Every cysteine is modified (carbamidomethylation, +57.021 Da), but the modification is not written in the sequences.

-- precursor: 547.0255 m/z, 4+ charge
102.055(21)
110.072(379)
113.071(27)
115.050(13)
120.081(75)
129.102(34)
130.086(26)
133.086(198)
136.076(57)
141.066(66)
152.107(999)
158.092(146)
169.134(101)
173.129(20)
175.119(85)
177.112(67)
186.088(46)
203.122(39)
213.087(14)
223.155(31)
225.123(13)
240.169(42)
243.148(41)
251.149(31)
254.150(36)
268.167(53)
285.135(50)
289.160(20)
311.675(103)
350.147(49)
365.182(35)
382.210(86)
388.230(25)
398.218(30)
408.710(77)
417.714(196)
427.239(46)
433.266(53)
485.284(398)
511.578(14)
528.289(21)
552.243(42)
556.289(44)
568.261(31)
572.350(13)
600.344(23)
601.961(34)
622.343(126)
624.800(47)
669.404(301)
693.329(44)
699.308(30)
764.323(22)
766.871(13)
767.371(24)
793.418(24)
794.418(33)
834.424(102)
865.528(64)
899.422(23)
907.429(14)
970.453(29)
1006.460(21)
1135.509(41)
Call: NAK[Crotonyl]ASIFHIEGDPDHPVNR (near certain)
Mods: crotonylation on K3; Formula: C96H145N29O30; Monoisotopic mass: 2184.0712 Da; Explained intensity: 51%; Cleavages seen: 13 of 18; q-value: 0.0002; Source protein: Formate dehydrogenase-O major subunit (fdoG, P32176); Residues: 70-88; Organism: Escherichia coli; Neutral mass: 2184.073 Da; Residues whose order the peaks leave open: N1-A2, A4-I6, G11-D12, P13-D14
Ion assignments: 102.055 immonium E, 110.072 immonium H, 120.081 immonium F, 158.092 a(2), 175.119 y(1), 186.088 b(2), 213.087 DP internal, 223.155 HI-CO internal, 240.169 AK[Crotonyl]-CO internal, 243.148 y(4)++, 251.149 HI internal, 268.167 AK[Crotonyl] internal, 285.135 FH internal, 289.160 y(2), 311.675 y(5)++, 350.147 PDH internal, 365.182 b(3)-NH3, 382.210 b(3), 388.230 y(3), 398.218 IFH internal, 408.710 y(7)-H2O++, 417.714 y(7)++, 485.284 y(4), 511.578 y(13)+++, 568.261 y(10)++, 601.961 y(16)+++, 622.343 y(5), 624.800 y(11)++, 693.329 y(12)++, 766.871 y(13)++, 767.371 y(13)++ 13C, 834.424 y(7), 899.422 b(16)++, 1006.460 y(9), 1135.509 y(10)

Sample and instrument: The sample comes from Escherichia coli. Conditions of this sample: material: whole-cell protein; genotype: wild type; extract: crotonyl-lysine peptide enrichment. Enzyme: trypsin. Recorded with HCD fragmentation (instrument: Q Exactive).